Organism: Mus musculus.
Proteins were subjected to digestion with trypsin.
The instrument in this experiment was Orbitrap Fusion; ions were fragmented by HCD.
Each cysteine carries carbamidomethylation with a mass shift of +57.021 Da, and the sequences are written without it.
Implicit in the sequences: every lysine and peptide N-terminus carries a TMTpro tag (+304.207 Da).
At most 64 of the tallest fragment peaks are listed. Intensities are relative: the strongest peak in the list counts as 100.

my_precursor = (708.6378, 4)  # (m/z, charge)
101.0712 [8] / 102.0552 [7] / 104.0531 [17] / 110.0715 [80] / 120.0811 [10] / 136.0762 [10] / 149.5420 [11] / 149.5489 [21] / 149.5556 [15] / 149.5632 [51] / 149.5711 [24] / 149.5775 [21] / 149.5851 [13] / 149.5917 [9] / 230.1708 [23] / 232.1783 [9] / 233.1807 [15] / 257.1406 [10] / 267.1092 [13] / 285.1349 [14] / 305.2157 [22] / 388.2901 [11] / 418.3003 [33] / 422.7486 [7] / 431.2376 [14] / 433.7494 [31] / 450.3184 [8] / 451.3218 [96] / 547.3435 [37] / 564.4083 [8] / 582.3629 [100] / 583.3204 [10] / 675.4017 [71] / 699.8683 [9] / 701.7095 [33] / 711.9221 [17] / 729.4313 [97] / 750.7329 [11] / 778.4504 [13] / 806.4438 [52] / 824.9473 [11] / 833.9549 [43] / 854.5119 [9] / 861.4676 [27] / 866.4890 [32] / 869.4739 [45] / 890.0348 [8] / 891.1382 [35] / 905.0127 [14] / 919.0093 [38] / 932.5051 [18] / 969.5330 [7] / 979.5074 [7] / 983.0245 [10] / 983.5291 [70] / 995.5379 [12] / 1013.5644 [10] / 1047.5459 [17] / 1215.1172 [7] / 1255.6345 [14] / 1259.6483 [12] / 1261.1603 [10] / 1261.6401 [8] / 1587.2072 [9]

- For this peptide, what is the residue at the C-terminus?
  Residue: lysine (K).

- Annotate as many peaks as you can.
  451.3218 = y1 +K, 582.3629 = y2 +M, 729.4313 = y3 +F, 866.4890 = y4 +H, 433.7494 = y4 2+, 995.5379 = y5 +E, 583.3204 = y7 2+ +AV, 418.3003 = b1 +L, 547.3435 = b2 +E, 675.4017 = b3 +Q, 806.4438 = b4 +M, 711.9221 = b7 2+ +PSK, 833.9549 = b9 2+ +ED, 869.4739 = b10 2+ +A, 919.0093 = b11 2+ +V, 983.5291 = b12 2+ +E, 701.7095 = b13 3+ +H, 750.7329 = b14 3+ +F, 824.9473 = b9-H2O 2+, 778.4504 = a4, 257.1406 = internal HF-CO, 267.1092 = internal EH, 285.1349 = internal HF, 861.4676 = internal PSKED, 932.5051 = internal PSKEDA, 101.0712 = immonium Q, 102.0552 = immonium E, 104.0531 = immonium M, 110.0715 = immonium H, 120.0811 = immonium F, 305.2157 = intact tag

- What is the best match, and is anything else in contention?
  LEQMPSKEDAVEHFMK
Conf.: 99%

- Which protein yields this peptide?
  Poly [ADP-ribose] polymerase (Parp1, Q921K2), residues 601 to 616.

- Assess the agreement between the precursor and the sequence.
  Calculated m/z 708.6368 implies an error of +1.5 ppm.

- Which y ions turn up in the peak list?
  y1, y2, y3, y4, y5 and y7.

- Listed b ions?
  b1, b2, b3, b4, b7, b9, b10, b11, b12, b13 and b14.